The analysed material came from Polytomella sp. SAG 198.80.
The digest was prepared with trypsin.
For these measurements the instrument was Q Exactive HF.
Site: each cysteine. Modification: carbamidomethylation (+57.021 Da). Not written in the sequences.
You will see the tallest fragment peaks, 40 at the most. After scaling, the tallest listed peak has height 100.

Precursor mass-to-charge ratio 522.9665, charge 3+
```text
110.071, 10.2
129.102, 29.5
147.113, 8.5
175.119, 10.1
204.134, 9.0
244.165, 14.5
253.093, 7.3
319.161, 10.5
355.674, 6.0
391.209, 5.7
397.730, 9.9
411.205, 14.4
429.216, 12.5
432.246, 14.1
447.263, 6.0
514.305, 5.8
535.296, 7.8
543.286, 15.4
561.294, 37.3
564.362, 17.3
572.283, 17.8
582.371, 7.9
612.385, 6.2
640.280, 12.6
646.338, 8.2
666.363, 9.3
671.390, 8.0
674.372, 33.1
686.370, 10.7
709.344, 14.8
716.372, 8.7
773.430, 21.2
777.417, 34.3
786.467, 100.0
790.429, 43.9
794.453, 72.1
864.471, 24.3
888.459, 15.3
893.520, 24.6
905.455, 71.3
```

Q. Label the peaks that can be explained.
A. 147.113 -> y(1), 204.134 -> y(2), 319.161 -> y(3), 432.246 -> y(4), 674.372 -> y(6), 888.459 -> y(8), 582.371 -> b(5), 794.453 -> b(7), 397.730 -> b(7)++, 893.520 -> b(8), 447.263 -> b(8)++, 129.102 -> y(1)-H2O, 564.362 -> b(5)-H2O

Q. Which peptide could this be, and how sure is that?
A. KRPLSPDVIEIDGK (confidence 0.99)

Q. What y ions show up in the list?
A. y1, y2, y3, y4, y6 and y8.

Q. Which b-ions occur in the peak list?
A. b5, b7 and b8.